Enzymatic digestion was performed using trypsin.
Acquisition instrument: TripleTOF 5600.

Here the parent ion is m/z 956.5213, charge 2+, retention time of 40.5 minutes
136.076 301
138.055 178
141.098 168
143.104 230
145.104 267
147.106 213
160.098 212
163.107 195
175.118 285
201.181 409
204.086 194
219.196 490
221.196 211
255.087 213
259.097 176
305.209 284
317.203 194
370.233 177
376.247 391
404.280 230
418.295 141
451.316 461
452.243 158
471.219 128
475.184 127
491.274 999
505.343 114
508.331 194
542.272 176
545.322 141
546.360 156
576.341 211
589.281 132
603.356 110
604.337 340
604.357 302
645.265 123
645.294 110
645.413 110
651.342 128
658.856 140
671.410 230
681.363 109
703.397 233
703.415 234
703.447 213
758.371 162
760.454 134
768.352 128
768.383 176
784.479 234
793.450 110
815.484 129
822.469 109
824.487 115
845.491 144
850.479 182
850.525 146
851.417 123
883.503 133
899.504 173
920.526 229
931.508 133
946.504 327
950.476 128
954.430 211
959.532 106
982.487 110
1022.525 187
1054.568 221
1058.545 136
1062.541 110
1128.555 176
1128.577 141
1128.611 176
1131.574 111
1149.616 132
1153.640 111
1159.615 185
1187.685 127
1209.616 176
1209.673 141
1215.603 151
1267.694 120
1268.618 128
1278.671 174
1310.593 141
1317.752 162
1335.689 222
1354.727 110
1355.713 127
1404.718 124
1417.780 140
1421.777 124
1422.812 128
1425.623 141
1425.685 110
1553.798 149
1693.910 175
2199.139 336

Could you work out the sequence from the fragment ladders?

Precursor at m/z 956.5213 and 2+, hence neutral mass 1911.028 Da.

Reading the y ions from the C-terminus, with water plus a proton (19.018) as the start:
y1 451.316: +432.298 = K(+304.21)
y2 508.331: +57.015 = G
y3 671.410: +163.079 = Y
y4 784.479: +113.069 = L/I
y5 899.504: +115.025 = D
y7 1209.616: +310.112 = a gap (could be F + Y, or M(+15.99) + Y, in either order)
y9 1421.777: +212.161 = a gap (could be L/I + V, in either order)
From the last y ion up to MH+: 490.26 = a gap (could be A + D, or E + G, after taking off the terminal +304.21, in either order)

b ions read from the N-terminal end; the starting point is a proton (1.007):
b1 376.247: +375.240 = A with the terminal +304.21
b2 491.274: +115.027 = D
b3 604.357: +113.083 = L/I
b4 703.415: +99.058 = V
b5 850.479: +147.064 = F
b7 1128.577: +278.098 = a gap (could be D + Y, or F + M, in either order)
b9 1404.718: +276.141 = a gap (could be L/I + Y, in either order)
Remainder from the last b ion to MH+ minus water: 489.31 = a gap (could be G + K(+304.21), in either order)

Across the two ladders, b 850.479 to the complement of y 899.504: 163.06 = Y

[+304.2054]-ADIVFYDIYGK[+304.2054] matches; calculated mass 1911.060 Da. The mass differences alone cannot distinguish L from I.

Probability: 99%
Interpreted peaks: 451.316 = y1 +K[+304.2054], 508.331 = y2 +G, 671.410 = y3 +Y, 784.479 = y4 +I, 899.504 = y5 +D, 1209.616 = y7 +FY, 1421.777 = y9 +IV, 376.247 = b1 +[+304.2054]-A, 491.274 = b2 +D, 604.357 = b3 +I, 703.415 = b4 +V, 850.479 = b5 +F, 1128.577 = b7 +YD, 1404.718 = b9 +IY, 136.076 = immonium Y, 305.209 = whole tag